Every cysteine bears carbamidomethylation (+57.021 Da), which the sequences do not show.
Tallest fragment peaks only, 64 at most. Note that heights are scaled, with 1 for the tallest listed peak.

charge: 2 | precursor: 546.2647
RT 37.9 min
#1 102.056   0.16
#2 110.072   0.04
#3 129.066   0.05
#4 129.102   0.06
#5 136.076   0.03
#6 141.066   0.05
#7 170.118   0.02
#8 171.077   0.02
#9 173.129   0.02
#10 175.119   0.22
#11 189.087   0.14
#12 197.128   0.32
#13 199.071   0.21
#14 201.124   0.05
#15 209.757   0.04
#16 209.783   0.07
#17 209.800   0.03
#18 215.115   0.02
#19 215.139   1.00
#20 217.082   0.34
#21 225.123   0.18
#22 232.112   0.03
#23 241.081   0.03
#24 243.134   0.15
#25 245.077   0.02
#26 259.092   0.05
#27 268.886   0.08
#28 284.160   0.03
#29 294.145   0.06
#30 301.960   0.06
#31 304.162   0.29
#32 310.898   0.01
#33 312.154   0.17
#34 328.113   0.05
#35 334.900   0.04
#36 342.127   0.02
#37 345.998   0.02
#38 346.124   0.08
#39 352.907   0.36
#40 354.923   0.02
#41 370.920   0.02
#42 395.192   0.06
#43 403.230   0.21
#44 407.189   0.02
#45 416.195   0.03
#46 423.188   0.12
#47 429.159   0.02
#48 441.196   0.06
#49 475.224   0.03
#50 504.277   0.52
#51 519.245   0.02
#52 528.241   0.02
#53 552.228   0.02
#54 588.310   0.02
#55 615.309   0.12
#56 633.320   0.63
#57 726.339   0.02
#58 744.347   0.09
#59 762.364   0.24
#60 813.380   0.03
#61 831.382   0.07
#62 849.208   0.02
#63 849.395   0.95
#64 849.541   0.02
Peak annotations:
ion	m/z
y1 +R	175.119
y2 +E	304.162
y3 +V	403.230
y4 +T	504.277
y5 +E	633.320
y6 +E	762.364
y7 +S	849.395
b2 +EL	243.134
y5-H2O	615.309
y6-H2O	744.347
y7-H2O	831.382
y7-H2O++	416.195
b2-H2O	225.123
b3-H2O	312.154
b4-H2O	441.196
a1	102.056
a2	215.139
int. LS-CO	173.129
int. SE-CO	189.087
int. SE-H2O	199.071
int. LS	201.124
int. SE	217.082
int. EE-H2O	241.081
int. EE	259.092
int. SEE-H2O	328.113
int. SEE	346.124
Best candidate: ELSEETVER (0.99)
Chemical formula: C44H74N12O20
Intensity explained: 76%
Bonds covered: 7 of 8
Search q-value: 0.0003
Observed mass: 1090.515 Da

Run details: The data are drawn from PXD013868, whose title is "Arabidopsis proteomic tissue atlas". Source organism: Arabidopsis thaliana. Tissues homogenized, trypsin digested; full proteome fractionated by hydrophilic strong anion exchange (24 fractions), phosphopeptides IMAC-enriched and basic RP fractionated; native SEC (Superose 6, 80 fractions); DDA on Q Exactive HF. Sample details: strain: Columbia-0; genotype: wild type. Proteolytic enzyme: trypsin. The measurements used Q Exactive HF as the mass spectrometer and HCD for fragmentation.